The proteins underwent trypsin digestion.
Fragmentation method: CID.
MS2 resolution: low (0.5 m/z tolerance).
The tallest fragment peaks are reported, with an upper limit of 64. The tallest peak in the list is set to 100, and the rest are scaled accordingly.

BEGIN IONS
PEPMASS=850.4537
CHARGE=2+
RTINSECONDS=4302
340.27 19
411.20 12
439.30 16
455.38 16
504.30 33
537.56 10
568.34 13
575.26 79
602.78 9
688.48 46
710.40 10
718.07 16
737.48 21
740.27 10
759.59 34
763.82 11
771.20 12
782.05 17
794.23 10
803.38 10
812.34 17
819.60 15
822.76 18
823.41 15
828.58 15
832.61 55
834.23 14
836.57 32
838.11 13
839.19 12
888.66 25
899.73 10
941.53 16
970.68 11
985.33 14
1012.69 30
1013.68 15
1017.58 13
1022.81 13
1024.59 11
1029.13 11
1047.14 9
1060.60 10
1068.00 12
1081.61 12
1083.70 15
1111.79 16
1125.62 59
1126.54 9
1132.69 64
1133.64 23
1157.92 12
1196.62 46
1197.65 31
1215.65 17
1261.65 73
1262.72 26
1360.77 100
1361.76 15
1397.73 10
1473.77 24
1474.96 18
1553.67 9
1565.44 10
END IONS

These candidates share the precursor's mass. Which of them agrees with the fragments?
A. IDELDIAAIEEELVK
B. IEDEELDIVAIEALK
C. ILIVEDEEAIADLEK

Option C. Match counts for b and y ions: 3 for A, 2 for B and 21 for C.

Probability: 0.99
Fragment assignments: y12 (1360.77); y5 (575.26); y11 (1261.65); y10 (1132.69); b10 (1125.62); b11 (1196.62); y6 (688.48); y7 (759.59); y4 (504.30); b11 M+1 (1197.65); b9 (1012.69); y11 M+1 (1262.72); y8 (888.66); y13 (1473.77); y10 M+1 (1133.64); y13 2+ (737.48); b3 (340.27); y13 M+1 (1474.96); b7 (812.34); b4 (439.30); b8 (941.53); y12 M+1 (1361.76); b9 M+1 (1013.68); b5 (568.34); y9 (1017.58); b14 (1553.67); b10 M+1 (1126.54)